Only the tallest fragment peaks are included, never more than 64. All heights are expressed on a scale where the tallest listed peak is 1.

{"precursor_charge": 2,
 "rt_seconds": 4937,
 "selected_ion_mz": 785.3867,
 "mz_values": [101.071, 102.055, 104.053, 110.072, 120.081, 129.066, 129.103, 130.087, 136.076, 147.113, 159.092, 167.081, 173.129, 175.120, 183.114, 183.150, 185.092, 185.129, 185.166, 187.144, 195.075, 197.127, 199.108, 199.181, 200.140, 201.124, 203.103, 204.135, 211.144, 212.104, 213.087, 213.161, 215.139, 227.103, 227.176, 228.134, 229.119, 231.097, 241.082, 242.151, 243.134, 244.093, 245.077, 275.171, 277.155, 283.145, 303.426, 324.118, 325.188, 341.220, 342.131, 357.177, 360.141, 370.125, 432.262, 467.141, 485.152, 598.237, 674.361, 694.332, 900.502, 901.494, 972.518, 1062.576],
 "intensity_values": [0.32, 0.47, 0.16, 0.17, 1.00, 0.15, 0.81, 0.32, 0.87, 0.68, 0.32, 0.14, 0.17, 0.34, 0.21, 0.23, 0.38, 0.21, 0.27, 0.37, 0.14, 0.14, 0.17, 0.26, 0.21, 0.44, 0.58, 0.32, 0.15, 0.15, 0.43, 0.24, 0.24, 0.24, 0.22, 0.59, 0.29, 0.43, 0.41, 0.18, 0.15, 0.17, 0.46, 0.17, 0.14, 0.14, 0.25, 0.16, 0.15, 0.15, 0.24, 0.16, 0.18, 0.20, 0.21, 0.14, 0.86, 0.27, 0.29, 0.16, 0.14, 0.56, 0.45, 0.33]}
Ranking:
* Q(-nh3)EEDLANINQWVK (70%)
Observed mass: 1568.759 Da
Ion assignments: {"101.071": "imm(Q)", "102.055": "imm(E)", "129.103": "y1-H2O", "130.087": "y1-NH3", "147.113": "y1", "159.092": "imm(W)", "213.087": "a2", "241.082": "b2", "342.131": "a3", "370.125": "b3", "432.262": "y3", "467.141": "b4-H2O", "485.152": "b4", "598.237": "b5", "674.361": "y5", "901.494": "y7", "972.518": "y8"}

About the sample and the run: The study covers Homo sapiens and Mus musculus. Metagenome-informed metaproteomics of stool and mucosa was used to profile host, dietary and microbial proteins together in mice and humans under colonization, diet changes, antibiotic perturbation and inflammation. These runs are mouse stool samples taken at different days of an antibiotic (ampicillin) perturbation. Enzyme: trypsin. Fragmented using HCD.